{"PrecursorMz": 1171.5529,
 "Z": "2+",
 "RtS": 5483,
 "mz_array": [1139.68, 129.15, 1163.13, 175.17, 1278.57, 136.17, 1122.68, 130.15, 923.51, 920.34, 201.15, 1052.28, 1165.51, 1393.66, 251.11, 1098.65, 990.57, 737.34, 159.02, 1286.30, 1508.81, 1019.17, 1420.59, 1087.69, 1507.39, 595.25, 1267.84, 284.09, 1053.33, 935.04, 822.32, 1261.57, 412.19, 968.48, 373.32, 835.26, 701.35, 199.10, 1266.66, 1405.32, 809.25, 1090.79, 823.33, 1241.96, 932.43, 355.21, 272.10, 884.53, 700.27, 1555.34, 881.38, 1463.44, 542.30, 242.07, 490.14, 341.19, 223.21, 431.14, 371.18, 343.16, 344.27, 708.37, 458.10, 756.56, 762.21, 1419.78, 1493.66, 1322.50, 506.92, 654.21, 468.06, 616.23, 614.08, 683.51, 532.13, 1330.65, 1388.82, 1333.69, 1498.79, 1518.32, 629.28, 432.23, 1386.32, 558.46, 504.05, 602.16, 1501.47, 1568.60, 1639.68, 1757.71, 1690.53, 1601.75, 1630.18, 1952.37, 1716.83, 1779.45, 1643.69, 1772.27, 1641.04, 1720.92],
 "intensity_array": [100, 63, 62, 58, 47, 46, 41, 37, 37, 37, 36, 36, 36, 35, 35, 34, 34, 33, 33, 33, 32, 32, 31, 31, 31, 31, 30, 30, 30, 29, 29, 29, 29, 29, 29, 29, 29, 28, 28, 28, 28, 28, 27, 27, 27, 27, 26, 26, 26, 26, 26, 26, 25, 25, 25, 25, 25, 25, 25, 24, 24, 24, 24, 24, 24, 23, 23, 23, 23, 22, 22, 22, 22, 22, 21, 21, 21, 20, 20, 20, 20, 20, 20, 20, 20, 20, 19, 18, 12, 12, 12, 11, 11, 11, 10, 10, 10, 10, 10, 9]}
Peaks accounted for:
| m/z | ion |
|---|---|
| 175.17 | y1 |
| 595.25 | y5 |
| 708.37 | y6 |
| 822.32 | y7 |
| 923.51 | y8 |
| 1052.28 | y9 |
| 1165.51 | y10 |
| 1278.57 | y11 |
| 1393.66 | y12 |
| 1507.39 | y13 |
| 835.26 | b6 |
| 490.14 | y4-H2O |
| 1261.57 | y11-NH3 |
| 932.43 | b7-NH3 |
| 159.02 | W immonium |
| 1053.33 | y9 isotope |
Best hit: M(+15.99)KDEEWNDIIETNLSSVFR, 99%
Chemical formula: C101H156N26O36S
Monoisotopic mass: 2341.0896 Da
Error: +0.7 ppm
Intensity explained: 20%
Cleavages seen: 10 of 18
Neutral mass: 2341.091 Da
Order not shown by the fragments: M1-W6, S15-F18

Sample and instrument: Proteolytic enzyme: trypsin. Spectra were recorded on Orbitrap Fusion using HCD fragmentation. Fragment m/z values are accurate only to about 0.5.